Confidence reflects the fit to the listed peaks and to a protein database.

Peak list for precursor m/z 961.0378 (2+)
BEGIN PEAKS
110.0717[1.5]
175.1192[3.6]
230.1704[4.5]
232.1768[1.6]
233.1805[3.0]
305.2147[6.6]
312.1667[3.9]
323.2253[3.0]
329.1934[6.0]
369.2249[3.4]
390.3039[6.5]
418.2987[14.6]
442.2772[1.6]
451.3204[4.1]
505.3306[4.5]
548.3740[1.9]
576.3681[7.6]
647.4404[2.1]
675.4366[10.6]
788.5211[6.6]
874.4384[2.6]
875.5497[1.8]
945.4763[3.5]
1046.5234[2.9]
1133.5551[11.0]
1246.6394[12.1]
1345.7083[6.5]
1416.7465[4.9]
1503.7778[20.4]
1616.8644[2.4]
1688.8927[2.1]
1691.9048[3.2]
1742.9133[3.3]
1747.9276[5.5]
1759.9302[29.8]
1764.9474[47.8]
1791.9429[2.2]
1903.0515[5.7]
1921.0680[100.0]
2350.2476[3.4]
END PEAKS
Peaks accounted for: 175.1192 = y1 | 305.2147 = tag ion | 312.1667 = y3-NH3 | 329.1934 = y3 | 390.3039 = a1 | 418.2987 = b1 | 442.2772 = y4 | 505.3306 = b2 | 548.3740 = a3 | 576.3681 = b3 | 647.4404 = a4 | 675.4366 = b4 | 788.5211 = b5 | 874.4384 = y9 | 875.5497 = b6 | 945.4763 = y10 | 1046.5234 = y11 | 1133.5551 = y12 | 1246.6394 = y13 | 1345.7083 = y14 | 1416.7465 = y15 | 1503.7778 = y16 | 1921.0680 = parent
Best hit: (+304.21)-ISAVISTAGSNSSLPGR (high, 99%)
PTMs: a TMTpro tag on the N-terminus
Calculated mass: 1920.0601 Da
Precursor error: +0.5 ppm
Cleavages seen: 11 of 16
Species: Python bivittatus
Neutral mass: 1920.061 Da

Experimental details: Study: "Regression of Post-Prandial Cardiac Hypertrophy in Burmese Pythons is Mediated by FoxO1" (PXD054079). Biological source: Python bivittatus. The digest was prepared with trypsin. Data acquired on Q Exactive HF-X. Fragments with a clear isotope pattern were recalculated as singly charged ions.